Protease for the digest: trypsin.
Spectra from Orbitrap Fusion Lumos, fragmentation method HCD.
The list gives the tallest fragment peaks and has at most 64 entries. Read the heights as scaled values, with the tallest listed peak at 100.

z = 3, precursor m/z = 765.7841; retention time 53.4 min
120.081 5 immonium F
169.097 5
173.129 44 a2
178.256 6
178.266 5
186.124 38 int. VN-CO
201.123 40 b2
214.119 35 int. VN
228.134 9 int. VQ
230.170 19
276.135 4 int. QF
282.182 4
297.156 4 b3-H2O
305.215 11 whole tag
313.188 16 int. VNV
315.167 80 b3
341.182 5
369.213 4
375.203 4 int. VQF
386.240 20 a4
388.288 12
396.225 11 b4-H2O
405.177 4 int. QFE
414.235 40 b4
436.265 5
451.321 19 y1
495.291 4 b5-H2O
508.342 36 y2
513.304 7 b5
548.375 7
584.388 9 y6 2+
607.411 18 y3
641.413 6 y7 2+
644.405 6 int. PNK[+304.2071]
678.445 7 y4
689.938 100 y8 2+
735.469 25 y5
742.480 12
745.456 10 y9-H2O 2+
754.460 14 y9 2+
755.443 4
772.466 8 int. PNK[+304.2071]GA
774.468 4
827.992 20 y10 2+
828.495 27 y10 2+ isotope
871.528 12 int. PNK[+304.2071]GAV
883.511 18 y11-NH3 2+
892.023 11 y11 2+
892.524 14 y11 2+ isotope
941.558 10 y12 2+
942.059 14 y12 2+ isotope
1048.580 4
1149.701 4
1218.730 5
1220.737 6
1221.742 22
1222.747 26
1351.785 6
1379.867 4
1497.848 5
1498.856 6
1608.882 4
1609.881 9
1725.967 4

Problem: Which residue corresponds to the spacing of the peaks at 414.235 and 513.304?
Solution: The spacing comes out at 99.069. That corresponds to valine (V), residue mass 99.068.

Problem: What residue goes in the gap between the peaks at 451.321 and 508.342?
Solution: Here the gap is 57.021, a match for glycine (G) with its residue mass of 57.021.

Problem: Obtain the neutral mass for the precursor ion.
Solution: From (m/z − 1.00728) × 3 we get 2294.330 Da.

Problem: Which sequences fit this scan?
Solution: TVNVVQFEPNK[+304.2071]GAVGK[+304.2071] (confidence 0.99)

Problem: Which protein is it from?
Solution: Glycine--tRNA ligase (Gars1, Q9CZD3), residues 481 to 496.